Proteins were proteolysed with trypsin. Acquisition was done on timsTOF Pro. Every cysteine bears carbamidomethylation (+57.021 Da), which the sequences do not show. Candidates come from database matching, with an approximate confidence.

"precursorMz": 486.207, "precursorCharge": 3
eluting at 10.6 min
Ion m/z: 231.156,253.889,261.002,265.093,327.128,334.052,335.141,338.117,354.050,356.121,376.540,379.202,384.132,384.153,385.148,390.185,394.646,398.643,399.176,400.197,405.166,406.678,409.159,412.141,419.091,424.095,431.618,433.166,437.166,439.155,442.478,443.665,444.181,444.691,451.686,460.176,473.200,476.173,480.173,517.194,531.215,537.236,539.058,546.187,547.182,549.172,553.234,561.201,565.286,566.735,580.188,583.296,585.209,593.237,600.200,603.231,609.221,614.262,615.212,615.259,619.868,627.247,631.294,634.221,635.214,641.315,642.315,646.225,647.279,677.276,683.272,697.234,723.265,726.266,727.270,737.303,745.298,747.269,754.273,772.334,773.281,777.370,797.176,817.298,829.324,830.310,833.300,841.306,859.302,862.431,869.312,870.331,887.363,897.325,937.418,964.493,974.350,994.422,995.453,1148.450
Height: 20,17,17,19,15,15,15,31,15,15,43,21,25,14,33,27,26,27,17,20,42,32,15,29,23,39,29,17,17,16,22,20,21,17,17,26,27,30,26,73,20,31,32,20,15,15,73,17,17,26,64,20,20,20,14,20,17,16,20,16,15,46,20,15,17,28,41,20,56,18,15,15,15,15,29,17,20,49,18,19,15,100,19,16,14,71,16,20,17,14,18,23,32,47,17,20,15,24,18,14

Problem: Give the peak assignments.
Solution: {"y3": 379.202, "y5": 583.296, "y7": 777.370, "y8": 937.418, "y9": 994.422, "y12(2+)": 647.279, "b3": 335.141, "b7": 817.298, "b7(2+)": 409.159, "y5-H2O": 565.286, "y10-NH3(2+)": 553.234}

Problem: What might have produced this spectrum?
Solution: YGNQGCHGGFMTK
How sure: 99%

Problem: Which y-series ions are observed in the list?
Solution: y3, y5, y7, y8, y9 and y12.

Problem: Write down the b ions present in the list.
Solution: b3 and b7.

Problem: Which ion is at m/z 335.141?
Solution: What appears at m/z 335.141 is b3, namely the first 3 residues (YGN), charge 1+.

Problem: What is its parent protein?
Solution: Cathepsin S (GSONMT00063154001, A0A060WZT4, Oncorhynchus mykiss), residues 242 to 254; number of other genes with the same peptide: 1.